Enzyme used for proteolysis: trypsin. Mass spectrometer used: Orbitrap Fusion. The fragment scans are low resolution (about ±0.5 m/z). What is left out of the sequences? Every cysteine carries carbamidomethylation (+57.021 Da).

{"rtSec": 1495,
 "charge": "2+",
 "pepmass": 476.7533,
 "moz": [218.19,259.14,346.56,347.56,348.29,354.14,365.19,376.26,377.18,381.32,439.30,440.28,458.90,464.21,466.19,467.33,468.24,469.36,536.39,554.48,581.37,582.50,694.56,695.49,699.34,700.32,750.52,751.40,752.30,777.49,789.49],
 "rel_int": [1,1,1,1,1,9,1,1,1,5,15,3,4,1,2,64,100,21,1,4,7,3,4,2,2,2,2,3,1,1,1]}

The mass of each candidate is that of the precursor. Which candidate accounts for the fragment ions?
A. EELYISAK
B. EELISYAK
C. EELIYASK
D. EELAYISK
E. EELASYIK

B = EELISYAK. b and y ion matches: 5 for A, 7 for B, 5 for C, 4 for D and 4 for E.

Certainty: high
Assigned peaks: 218.19: y2; 354.14: b3-H2O; 381.32: y3; 468.24: y4; 469.36: y4 M+1; 581.37: y5; 582.50: y5 M+1; 694.56: y6